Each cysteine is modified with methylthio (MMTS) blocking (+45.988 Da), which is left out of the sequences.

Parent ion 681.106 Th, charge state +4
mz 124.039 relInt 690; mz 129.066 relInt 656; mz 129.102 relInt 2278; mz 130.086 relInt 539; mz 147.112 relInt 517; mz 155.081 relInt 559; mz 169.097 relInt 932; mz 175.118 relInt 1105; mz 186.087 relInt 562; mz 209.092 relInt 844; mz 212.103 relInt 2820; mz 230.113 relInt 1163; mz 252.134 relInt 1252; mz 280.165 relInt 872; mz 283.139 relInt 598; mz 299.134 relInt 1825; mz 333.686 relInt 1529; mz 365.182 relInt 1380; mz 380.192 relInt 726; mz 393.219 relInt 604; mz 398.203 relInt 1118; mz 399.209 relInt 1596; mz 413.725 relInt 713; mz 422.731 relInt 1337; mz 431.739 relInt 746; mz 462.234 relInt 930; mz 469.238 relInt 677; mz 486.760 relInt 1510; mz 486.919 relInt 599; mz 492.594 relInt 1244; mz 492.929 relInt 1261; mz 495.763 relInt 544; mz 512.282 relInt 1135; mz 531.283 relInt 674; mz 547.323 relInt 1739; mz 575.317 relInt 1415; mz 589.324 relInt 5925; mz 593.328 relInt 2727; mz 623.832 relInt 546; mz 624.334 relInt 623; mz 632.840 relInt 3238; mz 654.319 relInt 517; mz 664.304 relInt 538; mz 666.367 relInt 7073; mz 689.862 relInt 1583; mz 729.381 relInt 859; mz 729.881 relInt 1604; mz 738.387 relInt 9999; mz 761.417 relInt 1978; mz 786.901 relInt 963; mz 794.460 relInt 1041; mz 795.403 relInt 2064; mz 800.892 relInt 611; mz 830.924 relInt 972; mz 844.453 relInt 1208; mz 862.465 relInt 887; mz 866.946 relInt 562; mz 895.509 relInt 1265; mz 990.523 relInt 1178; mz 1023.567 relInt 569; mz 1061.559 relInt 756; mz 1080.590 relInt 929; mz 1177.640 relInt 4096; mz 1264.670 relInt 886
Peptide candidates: {"EPVGPLPATQAANPNSPGGATKPAVHSR": "99%"}
Elemental formula: C117H189N37O38 | Calculated monoisotopic mass: 2720.3994 Da | Bond coverage: 17 of 27 | Precursor neutral mass: 2720.395 Da | Order taken from the database: E1-L6, P7-A8, G19-A20, P23-V25, H26-S27
Fragment assignments: 129.066 [int(GA)], 155.081 [int(GP)], 169.097 [int(PA)], 175.118 [y1], 186.087 [int(AN)], 209.092 [b2-H2O], 212.103 [int(NP)], 230.113 [int(TQ)], 283.139 [int(ANP)], 299.134 [int(PNS)], 333.686 [y6 2+], 365.182 [b4-H2O], 393.219 [y12 3+], 398.203 [int(PATQ)], 399.209 [y3], 462.234 [b5-H2O], 469.238 [int(PATQA)], 492.594 [y15 3+], 492.929 [y15 3+ iso1], 512.282 [y10 2+], 575.317 [b6-H2O], 589.324 [y12 2+], 593.328 [b6], 623.832 [y13-H2O 2+], 624.334 [y13-H2O 2+ iso1], 632.840 [y13 2+], 666.367 [y6], 689.862 [y14 2+], 729.381 [y15-H2O 2+], 729.881 [y15-NH3 2+], 738.387 [y15 2+], 761.417 [b8], 786.901 [y16-NH3 2+], 794.460 [y7], 795.403 [y16 2+], 830.924 [y17 2+], 844.453 [b9-H2O], 862.465 [b9], 895.509 [y8], 990.523 [b10], 1023.567 [y10], 1061.559 [b11], 1080.590 [y11], 1177.640 [y12], 1264.670 [y13]

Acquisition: Organism: Marchantia polymorpha. Enzymatic digestion was performed using trypsin. Mass spectrometer: Orbitrap Exploris 480. Fragmentation method: HCD.